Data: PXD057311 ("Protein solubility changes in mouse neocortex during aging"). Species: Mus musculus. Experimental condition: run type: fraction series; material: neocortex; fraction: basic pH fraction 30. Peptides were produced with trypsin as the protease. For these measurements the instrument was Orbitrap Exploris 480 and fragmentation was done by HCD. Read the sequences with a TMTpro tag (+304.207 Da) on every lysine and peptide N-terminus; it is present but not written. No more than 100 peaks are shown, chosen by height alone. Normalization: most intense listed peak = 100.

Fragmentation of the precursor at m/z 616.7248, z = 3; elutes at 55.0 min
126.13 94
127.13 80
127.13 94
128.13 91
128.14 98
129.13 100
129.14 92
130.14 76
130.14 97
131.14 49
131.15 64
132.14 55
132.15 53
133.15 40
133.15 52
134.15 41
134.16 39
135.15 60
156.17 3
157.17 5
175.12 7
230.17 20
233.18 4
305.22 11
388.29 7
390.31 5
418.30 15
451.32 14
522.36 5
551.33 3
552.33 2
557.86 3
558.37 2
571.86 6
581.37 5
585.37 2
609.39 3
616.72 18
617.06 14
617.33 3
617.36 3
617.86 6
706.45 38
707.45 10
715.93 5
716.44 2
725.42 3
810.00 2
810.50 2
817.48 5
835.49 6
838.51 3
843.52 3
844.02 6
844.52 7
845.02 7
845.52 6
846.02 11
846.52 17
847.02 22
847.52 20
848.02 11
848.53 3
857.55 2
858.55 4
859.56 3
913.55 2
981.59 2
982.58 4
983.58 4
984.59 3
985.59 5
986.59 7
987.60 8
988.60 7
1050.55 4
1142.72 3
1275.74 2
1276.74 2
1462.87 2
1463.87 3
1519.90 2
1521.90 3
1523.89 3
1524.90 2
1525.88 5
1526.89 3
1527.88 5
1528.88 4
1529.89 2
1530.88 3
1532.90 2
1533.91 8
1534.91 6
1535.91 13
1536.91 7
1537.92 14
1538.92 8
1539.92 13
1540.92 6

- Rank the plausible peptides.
  LYKEPSAK
Conf.: 0.99
Other candidates: n/a

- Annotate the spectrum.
  129.13 is tag reporter, 128.14 is tag reporter, 130.14 is tag reporter, 127.13 is tag reporter, 126.13 is tag reporter, 129.14 is tag reporter, 128.13 is tag reporter, 127.13 is tag reporter, 130.14 is tag reporter, 131.15 is tag reporter, 135.15 is tag reporter, 132.14 is tag reporter, 132.15 is tag reporter, 133.15 is tag reporter, 131.14 is tag reporter, 134.15 is tag reporter, 133.15 is tag reporter, 134.16 is tag reporter, 706.45 is y4, 616.72 is p^3+, 418.30 is b1, 617.06 is p^3+ iso1, 451.32 is y1, 305.22 is whole tag, 707.45 is y4 iso1, 835.49 is y5, 571.86 is b4^2+, 581.37 is b2, 522.36 is y2, 817.48 is y5-H2O, 390.31 is a1, 715.93 is y7^2+, 725.42 is internal YKE, 609.39 is y3, 1142.72 is b4, 716.44 is y7^2+ iso1

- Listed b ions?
  b1, b2 and b4.

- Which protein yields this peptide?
  Calmodulin-regulated spectrin-associated protein 3 (Camsap3, Q80VC9), residues 1115 to 1122; number of other genes with the same peptide: 1.